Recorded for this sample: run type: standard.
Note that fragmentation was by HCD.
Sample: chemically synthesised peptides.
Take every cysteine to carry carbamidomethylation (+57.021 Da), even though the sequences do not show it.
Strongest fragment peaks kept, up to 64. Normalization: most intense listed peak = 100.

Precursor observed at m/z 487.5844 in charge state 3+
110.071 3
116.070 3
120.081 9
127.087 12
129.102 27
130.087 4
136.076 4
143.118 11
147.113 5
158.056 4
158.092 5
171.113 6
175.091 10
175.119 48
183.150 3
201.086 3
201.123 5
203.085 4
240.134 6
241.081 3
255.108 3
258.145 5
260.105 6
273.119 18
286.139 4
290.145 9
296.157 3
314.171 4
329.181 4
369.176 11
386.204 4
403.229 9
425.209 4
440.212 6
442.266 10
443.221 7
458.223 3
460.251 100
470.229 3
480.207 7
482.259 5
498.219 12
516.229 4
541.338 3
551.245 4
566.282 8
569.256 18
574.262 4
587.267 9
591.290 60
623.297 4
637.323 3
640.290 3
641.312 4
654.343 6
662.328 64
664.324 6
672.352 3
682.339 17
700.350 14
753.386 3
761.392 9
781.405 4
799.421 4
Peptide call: EEKEALVAMGIDR, near certain, 99%
Calculated monoisotopic mass: 1459.7341 Da; Share of listed intensity explained: 77%; Bond coverage: 9 of 12; Observed mass: 1459.731 Da; Stretches of unproven order: E1-E4
Fragment annotation: 143.118 = internal VA-CO; 158.092 = y1-NH3; 171.113 = internal VA; 175.091 = internal AM-CO; 175.119 = y1; 201.086 = internal EA; 203.085 = internal AM; 240.134 = internal EK-H2O; 241.081 = b2-H2O; 258.145 = internal EK; 260.105 = internal AMG; 273.119 = y2-NH3; 286.139 = internal GID; 290.145 = y2; 314.171 = internal EAL; 329.181 = internal KEA; 369.176 = b3-H2O; 386.204 = y3-NH3; 403.229 = y3; 442.266 = internal KEAL; 443.221 = y4-NH3; 458.223 = internal EKEA; 460.251 = y4; 498.219 = b4-H2O; 516.229 = b4; 569.256 = b5-H2O; 574.262 = y5-NH3; 587.267 = b5; 591.290 = y5; 662.328 = y6; 672.352 = a6; 682.339 = b6-H2O; 700.350 = b6; 761.392 = y7; 781.405 = b7-H2O; 799.421 = b7